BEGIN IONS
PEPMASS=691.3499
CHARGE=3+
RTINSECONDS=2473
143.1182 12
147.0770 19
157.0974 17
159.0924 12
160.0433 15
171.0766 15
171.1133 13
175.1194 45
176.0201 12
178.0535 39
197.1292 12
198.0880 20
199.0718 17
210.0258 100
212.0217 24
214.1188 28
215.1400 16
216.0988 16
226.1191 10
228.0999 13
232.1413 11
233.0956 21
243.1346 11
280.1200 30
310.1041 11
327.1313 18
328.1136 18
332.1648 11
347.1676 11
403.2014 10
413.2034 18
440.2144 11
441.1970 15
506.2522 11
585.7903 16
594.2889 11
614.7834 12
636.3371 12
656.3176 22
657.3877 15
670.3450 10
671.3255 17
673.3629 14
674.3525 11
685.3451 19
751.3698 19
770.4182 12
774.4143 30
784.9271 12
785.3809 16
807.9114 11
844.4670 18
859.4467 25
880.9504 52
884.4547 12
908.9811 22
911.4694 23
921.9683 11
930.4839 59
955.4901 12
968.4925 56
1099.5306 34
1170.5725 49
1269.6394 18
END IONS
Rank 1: QSEILTMVAMGHTNREIAA
Certainty: very strong, 99%
Molecular formula: C86H146N26O29S2; Explained intensity: 35%; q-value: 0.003; Specificity: one end was not made by the enzyme; Order taken from the database: Q1-S2, E3-I4, T6-M7, N14-A19
Annotated peaks: 198.0880 [b2-18]; 199.0718 [b2-17]; 216.0988 [b2]; 327.1313 [b3-18]; 328.1136 [b3-17]; 332.1648 [int TMV]; 403.2014 [int TMVA]; 440.2144 [b4-18]; 441.1970 [b4-17]; 585.7903 [y11^2+]; 673.3629 [y6]; 685.3451 [precursor-18^3+]; 751.3698 [y14^2+]; 774.4143 [y7]; 785.3809 [b7-18]; 807.9114 [y15^2+]; 884.4547 [b8-18]; 911.4694 [y8]; 955.4901 [b9-18]; 968.4925 [y9]; 1099.5306 [y10]; 1170.5725 [y11]; 1269.6394 [y12]

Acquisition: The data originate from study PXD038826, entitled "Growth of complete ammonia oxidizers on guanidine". The sample comes from Candidatus Nitrospira inopinata. Proteins were subjected to digestion with trypsin. Acquired on Q Exactive HF with HCD.